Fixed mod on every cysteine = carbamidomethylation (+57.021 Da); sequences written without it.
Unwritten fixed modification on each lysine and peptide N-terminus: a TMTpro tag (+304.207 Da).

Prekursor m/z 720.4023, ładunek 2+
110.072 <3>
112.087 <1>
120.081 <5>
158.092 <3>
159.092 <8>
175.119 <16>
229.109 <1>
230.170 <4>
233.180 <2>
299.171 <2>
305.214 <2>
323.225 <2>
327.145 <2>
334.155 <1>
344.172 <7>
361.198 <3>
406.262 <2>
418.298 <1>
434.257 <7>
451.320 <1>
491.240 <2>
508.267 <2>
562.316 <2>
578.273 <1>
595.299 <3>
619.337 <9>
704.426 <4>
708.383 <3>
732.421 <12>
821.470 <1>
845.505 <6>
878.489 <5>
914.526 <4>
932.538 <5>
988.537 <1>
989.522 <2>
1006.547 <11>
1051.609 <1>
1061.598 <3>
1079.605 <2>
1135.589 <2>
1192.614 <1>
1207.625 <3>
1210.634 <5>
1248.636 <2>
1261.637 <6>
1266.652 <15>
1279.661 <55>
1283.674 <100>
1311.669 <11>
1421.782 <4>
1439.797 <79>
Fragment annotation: 175.119 is y1, 361.198 is y2, 508.267 is y3, 595.299 is y4, 708.383 is y5, 821.470 is y6, 878.489 is y7, 1006.547 is y8, 434.257 is b1, 562.316 is b2, 619.337 is b3, 732.421 is b4, 845.505 is b5, 932.538 is b6, 1079.605 is b7, 158.092 is y1-NH3, 344.172 is y2-NH3, 491.240 is y3-NH3, 578.273 is y4-NH3, 988.537 is y8-H2O, 989.522 is y8-NH3, 914.526 is b6-H2O, 1061.598 is b7-H2O, 406.262 is a1, 704.426 is a4, 1051.609 is a7, 1439.797 is p, 299.171 is internal QGI, 112.087 is immonium R-NH3, 120.081 is immonium F, 159.092 is immonium W, 305.214 is cleaved tag
Match: EQGIISFWR, medium, 80%; EQGILSFWR, very low, 15%
The I/L forms fit the peaks equally well.
Precursor neutral mass: 1438.790 Da

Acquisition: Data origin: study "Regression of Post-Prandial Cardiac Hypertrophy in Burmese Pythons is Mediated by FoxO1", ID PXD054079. Source organism: Python bivittatus. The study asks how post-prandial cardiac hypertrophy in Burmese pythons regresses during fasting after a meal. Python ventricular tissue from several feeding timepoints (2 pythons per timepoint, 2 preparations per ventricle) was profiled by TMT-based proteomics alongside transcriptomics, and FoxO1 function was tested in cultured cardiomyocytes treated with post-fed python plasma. Sample conditions: material: heart ventricle tissue; mixed: pooled feeding timepoints (TMT multiplex). Proteins were digested with trypsin. The instrument in this experiment was Q Exactive HF-X. Fragments with a clear isotope pattern were recalculated as singly charged ions.